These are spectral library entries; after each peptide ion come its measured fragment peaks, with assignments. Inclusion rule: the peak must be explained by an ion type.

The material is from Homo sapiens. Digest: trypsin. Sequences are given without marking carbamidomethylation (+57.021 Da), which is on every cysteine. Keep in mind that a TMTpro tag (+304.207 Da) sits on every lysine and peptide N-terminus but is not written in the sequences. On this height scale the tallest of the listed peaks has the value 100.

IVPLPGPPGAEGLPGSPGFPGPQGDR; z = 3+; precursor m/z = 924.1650
(175.118, 11) "y1",
(242.113, 8) "internal PGS",
(252.133, 7) "internal PGP",
(305.213, 7) "cleaved tag",
(323.171, 7) "internal PPGA",
(380.192, 4) "internal PGPQ",
(390.303, 12) "a1",
(406.208, 7) "internal PGPPG",
(418.298, 36) "b1",
(452.213, 6) "internal PPGAE",
(477.245, 8) "internal PGPPGA",
(509.235, 9) "internal PPGAEG",
(517.366, 65) "b2",
(614.419, 5) "b3",
(629.299, 6) "y6",
(699.508, 18) "a4",
(709.325, 7) "y7-NH3",
(726.352, 42) "y7",
(727.502, 63) "b4",
(881.577, 25) "b6",
(930.441, 5) "y9",
(1027.494, 28) "y10",
(1171.547, 8) "y12",
(1250.595, 5) "y13-H2O",
(1251.584, 5) "y13-NH3",
(1268.599, 81) "y13",
(1269.602, 100) "y13 M+1",
(1438.704, 7) "y15",
(1439.707, 11) "y15 M+1"
Est. probability: 99%